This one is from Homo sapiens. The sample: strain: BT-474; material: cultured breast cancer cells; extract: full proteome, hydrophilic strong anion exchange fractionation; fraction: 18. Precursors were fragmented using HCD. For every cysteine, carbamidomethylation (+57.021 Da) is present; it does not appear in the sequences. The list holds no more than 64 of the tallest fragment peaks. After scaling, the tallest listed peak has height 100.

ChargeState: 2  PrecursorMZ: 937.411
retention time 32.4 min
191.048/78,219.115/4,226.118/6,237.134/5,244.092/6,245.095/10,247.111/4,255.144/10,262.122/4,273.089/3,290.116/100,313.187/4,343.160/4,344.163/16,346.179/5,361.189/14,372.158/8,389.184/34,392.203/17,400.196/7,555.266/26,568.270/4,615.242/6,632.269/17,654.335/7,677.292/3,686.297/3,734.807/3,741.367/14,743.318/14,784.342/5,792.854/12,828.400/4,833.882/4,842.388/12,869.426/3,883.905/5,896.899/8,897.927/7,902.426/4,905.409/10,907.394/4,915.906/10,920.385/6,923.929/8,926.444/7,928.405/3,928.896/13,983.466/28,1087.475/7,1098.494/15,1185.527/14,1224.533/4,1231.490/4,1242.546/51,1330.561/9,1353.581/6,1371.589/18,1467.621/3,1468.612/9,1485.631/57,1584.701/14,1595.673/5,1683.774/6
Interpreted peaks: [(290.116, "b2"), (191.048, "b1"), (1485.631, "y14"), (1242.546, "y12"), (389.184, "b3"), (983.466, "y9"), (555.266, "y4"), (1371.589, "y13"), (392.203, "y3"), (632.269, "b5"), (1098.494, "y10"), (741.367, "y6"), (361.189, "a3"), (743.318, "y14++"), (1584.701, "y15"), (1185.527, "y11"), (928.896, "precursor-NH3++"), (792.854, "y15++"), (842.388, "y16++"), (905.409, "precursor-CH4SO++"), (255.144, "y2"), (1468.612, "y14-NH3"), (926.444, "y8"), (654.335, "y5"), (400.196, "int(VYH)"), (1353.581, "y13-H2O"), (244.092, "int(NE)"), (1683.774, "y16"), (615.242, "b5-NH3"), (226.118, "b2-CH4SO"), (784.342, "y15-NH3++"), (237.134, "y2-H2O"), (833.882, "y16-NH3++"), (343.160, "int(VNE)"), (1224.533, "y12-H2O"), (313.187, "int(VVN)"), (262.122, "a2"), (568.270, "b5-CH4SO"), (677.292, "y13-H2O++"), (734.807, "y14-NH3++"), (1467.621, "y14-H2O"), (928.405, "precursor-H2O++"), (686.297, "y13++"), (869.426, "y7")]
Best match: [+43.0058]-M[+15.9949]VVNEGSDGGQSVYHVH (secure, 99%)
Mods: carbamylation on the N-terminus and oxidation on M1
Elemental formula: C77H116N24O29S
Calculated mass: 1872.8061 Da
Intensity explained: 84%
Source protein: Adenosine 5'-monophosphoramidase HINT1 (HINT1, P49773)
Organism: Homo sapiens
Observed mass: 1872.807 Da